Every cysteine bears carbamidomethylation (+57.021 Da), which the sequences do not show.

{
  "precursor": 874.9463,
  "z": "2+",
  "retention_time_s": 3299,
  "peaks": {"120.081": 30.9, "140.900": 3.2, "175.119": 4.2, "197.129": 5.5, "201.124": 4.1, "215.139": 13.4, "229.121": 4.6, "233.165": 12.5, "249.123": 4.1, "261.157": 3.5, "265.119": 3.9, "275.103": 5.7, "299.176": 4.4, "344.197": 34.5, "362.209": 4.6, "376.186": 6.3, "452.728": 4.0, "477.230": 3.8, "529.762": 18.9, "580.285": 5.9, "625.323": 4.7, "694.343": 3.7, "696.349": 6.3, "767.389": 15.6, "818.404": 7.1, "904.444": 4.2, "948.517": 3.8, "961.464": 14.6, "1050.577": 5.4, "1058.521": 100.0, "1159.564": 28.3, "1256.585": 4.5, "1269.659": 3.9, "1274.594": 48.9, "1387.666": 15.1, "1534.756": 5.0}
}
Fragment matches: 120.081 [immonium F] | 175.119 [y1] | 197.129 [b2-18] | 201.124 [internal-ID-28] | 215.139 [b2] | 229.121 [internal-ID] | 233.165 [internal-FI-28] | 249.123 [internal-TF] | 261.157 [internal-FI] | 344.197 [b3-18] | 362.209 [b3] | 376.186 [internal-FID] | 452.728 [y8^2+] | 529.762 [y10^2+] | 580.285 [y11^2+] | 625.323 [y5] | 694.343 [y13^2+] | 696.349 [y6] | 767.389 [y7] | 818.404 [y15^2+] | 904.444 [y8] | 961.464 [y9] | 1058.521 [y10] | 1159.564 [y11] | 1256.585 [y12-18] | 1274.594 [y12] | 1387.666 [y13] | 1534.756 [y14]
Leading candidate: ITFIDTPGHAAFTAMR [very high]
Modifications: none
Chemical formula: C79H121N21O22S
Calculated mass: 1747.8716 Da
Explained intensity: 92%
Species: Brucella abortus

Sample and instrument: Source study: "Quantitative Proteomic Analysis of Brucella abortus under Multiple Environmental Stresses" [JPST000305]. Material from Brucella abortus was analysed. Sample details: strain: 104-M; material: cells. The protease used was trypsin. Note that the instrument was Q Exactive.